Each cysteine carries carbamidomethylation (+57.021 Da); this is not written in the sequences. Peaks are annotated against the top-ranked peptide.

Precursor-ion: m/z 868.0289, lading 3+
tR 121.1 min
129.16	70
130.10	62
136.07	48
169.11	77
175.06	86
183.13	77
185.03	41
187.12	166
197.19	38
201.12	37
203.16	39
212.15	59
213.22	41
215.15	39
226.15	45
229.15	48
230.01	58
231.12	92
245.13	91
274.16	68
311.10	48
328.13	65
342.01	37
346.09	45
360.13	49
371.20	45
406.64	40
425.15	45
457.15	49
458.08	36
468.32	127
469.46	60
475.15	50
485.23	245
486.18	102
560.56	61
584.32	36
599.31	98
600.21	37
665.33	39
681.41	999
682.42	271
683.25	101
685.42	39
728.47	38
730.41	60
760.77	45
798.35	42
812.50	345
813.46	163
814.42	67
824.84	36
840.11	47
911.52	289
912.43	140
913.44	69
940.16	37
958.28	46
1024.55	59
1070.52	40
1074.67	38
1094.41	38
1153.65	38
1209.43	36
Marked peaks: 175.06: y1 +R, 274.16: y2 +V, 485.23: y4 +PN, 584.32: y5 +V, 681.41: y6 +P, 812.50: y7 +M, 911.52: y8 +V, 1024.55: y9 +I, 1153.65: y10 +E, 230.01: b2 +DN, 371.20: y3-NH3, 468.32: y4-NH3, 212.15: b2-H2O, 958.28: b9-NH3, 486.18: y4 isotope, 682.42: y6 isotope, 813.46: y7 isotope, 912.43: y8 isotope
Sequence: DNNNGDDDDEDDDEIVMPVPNVR [near certain, 99%]
PTMs: none
Precursor mass error: +9.2 ppm
Share of listed intensity explained: 56%
Taxon: Saccharomyces cerevisiae
Measured neutral mass: 2601.065 Da
Order taken from the database: D1-N2, N3-D13, P20-N21

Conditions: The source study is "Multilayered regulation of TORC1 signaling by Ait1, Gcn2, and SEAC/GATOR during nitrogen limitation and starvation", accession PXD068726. The sample is from Saccharomyces cerevisiae. Digestion of the proteins employed trypsin. The instrument in this experiment was Orbitrap Fusion Lumos. Fragment masses are of low resolution, good to about 0.5 m/z.